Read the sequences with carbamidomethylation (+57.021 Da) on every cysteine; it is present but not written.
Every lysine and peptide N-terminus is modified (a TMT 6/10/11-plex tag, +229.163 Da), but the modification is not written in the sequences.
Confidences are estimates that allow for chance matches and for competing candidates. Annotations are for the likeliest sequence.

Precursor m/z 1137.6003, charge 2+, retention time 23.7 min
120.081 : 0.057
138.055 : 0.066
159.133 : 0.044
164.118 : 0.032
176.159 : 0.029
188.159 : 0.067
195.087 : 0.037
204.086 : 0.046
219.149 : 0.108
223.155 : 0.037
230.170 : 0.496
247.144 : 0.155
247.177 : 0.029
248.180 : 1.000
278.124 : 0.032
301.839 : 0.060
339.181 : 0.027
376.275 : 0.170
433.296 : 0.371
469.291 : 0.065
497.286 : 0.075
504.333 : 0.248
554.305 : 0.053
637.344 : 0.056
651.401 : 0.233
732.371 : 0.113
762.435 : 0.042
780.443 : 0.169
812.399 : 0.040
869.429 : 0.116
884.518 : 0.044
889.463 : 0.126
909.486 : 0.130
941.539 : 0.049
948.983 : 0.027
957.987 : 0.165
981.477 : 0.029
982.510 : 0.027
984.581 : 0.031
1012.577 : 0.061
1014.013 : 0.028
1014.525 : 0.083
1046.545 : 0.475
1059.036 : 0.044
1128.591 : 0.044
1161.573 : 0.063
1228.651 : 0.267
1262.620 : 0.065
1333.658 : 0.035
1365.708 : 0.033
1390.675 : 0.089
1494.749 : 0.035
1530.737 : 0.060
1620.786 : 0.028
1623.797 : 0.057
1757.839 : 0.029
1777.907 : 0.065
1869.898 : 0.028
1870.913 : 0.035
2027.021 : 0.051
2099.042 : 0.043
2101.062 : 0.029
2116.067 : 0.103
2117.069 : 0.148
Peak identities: 120.081 [immonium F], 195.087 [HG internal], 230.170 [tag ion], 376.275 [y1], 433.296 [y2], 504.333 [y3], 651.401 [y4], 762.435 [y5-H2O], 780.443 [y5], 812.399 [b13²⁺], 884.518 [b6], 909.486 [y6], 941.539 [b7], 984.581 [a8], 1012.577 [b8], 1046.545 [y7], 1128.591 [parent-H2O²⁺], 1161.573 [y8], 1228.651 [b10], 1262.620 [y9], 1333.658 [y10], 1365.708 [b11], 1390.675 [y11], 1494.749 [b12], 1530.737 [y13-H2O], 1623.797 [b13]
Interpretation: VFIHGTGATDHEEFAGK, high
PTMs: only the fixed ones | Bonds covered: 11 of 16 | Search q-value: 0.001 | Precursor neutral mass: 2273.186 Da | Residues the ladder does not order: V1-T6

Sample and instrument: Species: Haliotis discus hannai. The study asks why abalone movement behaviour differs between day and night. Cerebral ganglia of Haliotis discus hannai were collected at midnight (group D) and noon (group L) and compared by TMT quantitative proteomics; the labelled peptide mix was fractionated into 10 fractions, each run once. Experimental condition: run type: fraction series; material: cerebral ganglion; time of day: 00:00 (group D) and 12:00 (group L) mixed in TMT set. enzyme=trypsin. The mass spectrometer used was LTQ FT, with HCD as the fragmentation method.